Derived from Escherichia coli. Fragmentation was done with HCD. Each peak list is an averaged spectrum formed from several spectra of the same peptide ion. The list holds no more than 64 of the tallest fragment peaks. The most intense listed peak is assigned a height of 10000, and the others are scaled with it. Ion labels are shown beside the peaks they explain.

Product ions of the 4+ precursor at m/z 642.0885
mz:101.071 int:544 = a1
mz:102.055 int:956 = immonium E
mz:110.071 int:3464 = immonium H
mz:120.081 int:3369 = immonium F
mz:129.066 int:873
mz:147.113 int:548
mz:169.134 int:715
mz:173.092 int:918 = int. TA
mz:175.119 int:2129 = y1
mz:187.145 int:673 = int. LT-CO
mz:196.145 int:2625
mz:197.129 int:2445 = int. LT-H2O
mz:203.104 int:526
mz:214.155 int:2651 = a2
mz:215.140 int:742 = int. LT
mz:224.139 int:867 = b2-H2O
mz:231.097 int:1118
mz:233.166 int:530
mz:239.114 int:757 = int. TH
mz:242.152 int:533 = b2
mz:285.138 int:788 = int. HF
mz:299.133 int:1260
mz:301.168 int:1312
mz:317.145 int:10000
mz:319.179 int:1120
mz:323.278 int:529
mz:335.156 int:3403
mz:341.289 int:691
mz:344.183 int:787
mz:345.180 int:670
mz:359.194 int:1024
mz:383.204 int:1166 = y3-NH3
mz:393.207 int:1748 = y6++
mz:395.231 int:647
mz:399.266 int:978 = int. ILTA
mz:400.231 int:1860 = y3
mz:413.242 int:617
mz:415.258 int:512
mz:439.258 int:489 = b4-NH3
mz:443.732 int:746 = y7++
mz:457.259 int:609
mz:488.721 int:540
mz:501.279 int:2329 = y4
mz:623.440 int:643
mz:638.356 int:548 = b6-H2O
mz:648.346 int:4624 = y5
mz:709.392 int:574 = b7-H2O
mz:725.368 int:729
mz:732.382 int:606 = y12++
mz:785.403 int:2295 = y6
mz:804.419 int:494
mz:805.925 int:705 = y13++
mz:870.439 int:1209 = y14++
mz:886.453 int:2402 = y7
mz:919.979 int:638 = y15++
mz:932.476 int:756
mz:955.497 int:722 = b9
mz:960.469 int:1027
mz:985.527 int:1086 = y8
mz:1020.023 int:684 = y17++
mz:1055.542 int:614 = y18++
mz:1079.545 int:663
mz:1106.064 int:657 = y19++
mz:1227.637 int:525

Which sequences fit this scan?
{"QILTAEAVEFLTELVTHFTPQR with a sodium ion in place of a proton (+21.982 Da) (unlocalised)": "99%"}

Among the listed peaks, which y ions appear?
y1, y3, y4, y5, y6, y7, y8, y12, y13, y14, y15, y17, y18 and y19.

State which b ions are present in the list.
b2 and b9.

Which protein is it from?
Malate synthase A (aceB, P08997), residues 23 to 44.

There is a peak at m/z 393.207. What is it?
Assignment for m/z 393.207: y6++, i.e. the last 6 residues (HFTPQR), charge 2+.